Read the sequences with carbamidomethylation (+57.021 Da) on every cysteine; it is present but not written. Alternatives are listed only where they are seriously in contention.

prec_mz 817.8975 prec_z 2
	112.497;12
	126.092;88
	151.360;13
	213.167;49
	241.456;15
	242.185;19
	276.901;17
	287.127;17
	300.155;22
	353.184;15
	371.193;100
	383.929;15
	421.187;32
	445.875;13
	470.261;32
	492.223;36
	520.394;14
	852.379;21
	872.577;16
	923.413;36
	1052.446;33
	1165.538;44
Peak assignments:
- 126.09: imm. K(ac)-NH3
- 300.16: int(EK(ac))
- 353.18: b3-H2O
- 371.19: b3
- 421.19: y3
- 470.26: b4
- 492.22: y4
- 852.38: y7
- 923.41: y8
- 1052.45: y9
- 1165.54: y10
Peptide candidates:
#1 AEK(ac)VLEACSIACNK (0.98)
Modifications: acetylation on K3
Bonds covered: 7 of 13
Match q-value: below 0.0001
Precursor neutral mass: 1633.780 Da

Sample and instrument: The biological source of the sample is Homo sapiens. Recorded for this sample: strain: SGBS; material: differentiating adipocytes (cells); treatment: adipogenic differentiation; extract: acetyl-lysine immunoaffinity enriched peptides. Proteolytic enzyme: trypsin. Source instrument: Q Exactive HF.